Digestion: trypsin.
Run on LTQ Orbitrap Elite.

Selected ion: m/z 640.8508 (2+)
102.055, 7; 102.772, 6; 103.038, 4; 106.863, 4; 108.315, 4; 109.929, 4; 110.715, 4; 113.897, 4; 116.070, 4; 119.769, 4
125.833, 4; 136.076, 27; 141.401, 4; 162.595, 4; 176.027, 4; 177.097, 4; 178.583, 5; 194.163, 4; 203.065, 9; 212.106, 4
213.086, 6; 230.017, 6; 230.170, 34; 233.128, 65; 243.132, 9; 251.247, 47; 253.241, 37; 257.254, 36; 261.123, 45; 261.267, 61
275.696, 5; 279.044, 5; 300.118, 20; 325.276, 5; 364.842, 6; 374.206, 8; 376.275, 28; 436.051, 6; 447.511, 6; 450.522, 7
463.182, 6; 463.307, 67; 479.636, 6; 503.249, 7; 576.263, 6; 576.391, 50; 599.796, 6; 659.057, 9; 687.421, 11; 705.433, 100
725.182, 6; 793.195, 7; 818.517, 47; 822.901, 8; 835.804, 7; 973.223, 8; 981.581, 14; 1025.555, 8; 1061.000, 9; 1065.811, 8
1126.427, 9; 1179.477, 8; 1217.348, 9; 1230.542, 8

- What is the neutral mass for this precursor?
  Computed: 1279.687 Da. Method: (m/z − 1.00728) × 2.

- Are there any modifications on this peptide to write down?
  Yes, the following: a TMT 6/10/11-plex tag on K9.

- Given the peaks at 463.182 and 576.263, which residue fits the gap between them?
  Peak-to-peak difference 113.081; matches leucine or isoleucine (L/I), residue mass 113.084.

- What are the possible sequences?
  SDPYIEISK[TMT6plex]
P(correct): 0.99

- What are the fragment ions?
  {"y(4)": 705.433, "y(2)": 463.307, "y(3)": 576.391, "y(5)": 818.517, "intact tag": 230.170, "y(1)": 376.275, "Y immonium": 136.076, "b(3)": 300.118, "y(6)": 981.581, "y(4)-18": 687.421, "b(2)": 203.065, "int(PYI)": 374.206, "E immonium": 102.055, "int(PYIE)": 503.249, "b(5)": 576.263, "b(4)": 463.182}

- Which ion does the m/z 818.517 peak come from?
  At m/z 818.517: y(5), corresponding to the last 5 residues (IEISK), charge 1+.

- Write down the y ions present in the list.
  y1, y2, y3, y4, y5 and y6.

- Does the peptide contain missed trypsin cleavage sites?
  It has none.